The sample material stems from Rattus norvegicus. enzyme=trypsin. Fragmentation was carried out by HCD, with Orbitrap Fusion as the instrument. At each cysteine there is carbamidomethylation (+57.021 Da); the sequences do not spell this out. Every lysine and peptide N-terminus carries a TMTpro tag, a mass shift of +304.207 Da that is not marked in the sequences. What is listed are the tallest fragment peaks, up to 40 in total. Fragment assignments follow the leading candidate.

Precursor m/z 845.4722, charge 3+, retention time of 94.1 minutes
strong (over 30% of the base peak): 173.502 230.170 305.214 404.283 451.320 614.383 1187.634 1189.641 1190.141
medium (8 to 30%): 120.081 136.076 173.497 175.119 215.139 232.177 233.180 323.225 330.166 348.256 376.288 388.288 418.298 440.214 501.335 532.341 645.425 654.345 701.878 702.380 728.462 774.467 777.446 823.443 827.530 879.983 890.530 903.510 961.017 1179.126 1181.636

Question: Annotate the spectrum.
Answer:
451.320	y1+
305.214	cleaved tag
404.283	b1+
614.383	y2+
903.510	b5+
702.380	b9++ iso1
532.341	b2+
701.878	b9++
376.288	a1+
777.446	y3+
774.467	b4+
136.076	imm(Y)
961.017	b13++
645.425	b3+
890.530	y4+

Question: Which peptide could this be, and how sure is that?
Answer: VQLEELRDDLELYYK
P(correct): 0.99

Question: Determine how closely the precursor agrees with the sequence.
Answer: Expected m/z 845.4714; deviation +0.9 ppm.

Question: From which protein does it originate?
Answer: Conserved oligomeric Golgi complex subunit 2 (Cog2, A6KJ08), residues 40 to 54 (shared; other genes: 1).

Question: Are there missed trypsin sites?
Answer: The count is 1, after R7.